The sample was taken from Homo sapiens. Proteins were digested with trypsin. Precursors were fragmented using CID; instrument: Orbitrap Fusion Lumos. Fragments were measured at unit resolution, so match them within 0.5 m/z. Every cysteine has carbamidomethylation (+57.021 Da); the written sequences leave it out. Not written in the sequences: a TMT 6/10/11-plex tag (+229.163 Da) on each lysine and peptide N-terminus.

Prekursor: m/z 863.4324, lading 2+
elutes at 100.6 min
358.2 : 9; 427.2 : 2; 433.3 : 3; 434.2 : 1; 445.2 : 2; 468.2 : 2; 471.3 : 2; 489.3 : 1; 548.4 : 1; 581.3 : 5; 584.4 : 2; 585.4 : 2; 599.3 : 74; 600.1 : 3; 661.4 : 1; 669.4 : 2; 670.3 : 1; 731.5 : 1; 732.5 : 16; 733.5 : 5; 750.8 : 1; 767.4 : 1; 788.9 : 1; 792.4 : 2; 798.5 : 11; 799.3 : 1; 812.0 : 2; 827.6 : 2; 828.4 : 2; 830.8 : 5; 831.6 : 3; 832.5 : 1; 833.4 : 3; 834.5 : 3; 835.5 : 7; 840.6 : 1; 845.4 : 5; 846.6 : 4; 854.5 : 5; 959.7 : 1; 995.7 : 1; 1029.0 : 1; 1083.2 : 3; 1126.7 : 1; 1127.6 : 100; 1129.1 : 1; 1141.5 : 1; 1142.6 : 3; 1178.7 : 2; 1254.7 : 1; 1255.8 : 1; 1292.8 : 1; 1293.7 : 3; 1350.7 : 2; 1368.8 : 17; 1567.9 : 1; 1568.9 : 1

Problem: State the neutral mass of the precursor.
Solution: With 1.00728 as the proton mass, (m/z − 1.00728) × 2 = 1724.850 Da.

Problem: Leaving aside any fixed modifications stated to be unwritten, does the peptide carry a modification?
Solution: Yes. On the peptide: oxidation on M3.

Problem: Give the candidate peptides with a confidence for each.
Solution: QLM(+15.99)DEPPAPGSPEL
Conf.: high
Other candidates: LQM(+15.99)DEPPAPGSPEL, very low

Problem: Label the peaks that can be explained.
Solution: 445.2 = y4, 599.3 = y6, 471.3 = b2, 1127.6 = b8, 581.3 = y6-H2O, 845.4 = b5-NH3, 358.2 = y3 or b1, 1368.8 = y13 or b11, 854.5 = precursor-H2O^2

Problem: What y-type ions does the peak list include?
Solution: y4 and y6.

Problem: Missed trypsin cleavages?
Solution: No, none.

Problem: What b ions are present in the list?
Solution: b2 and b8.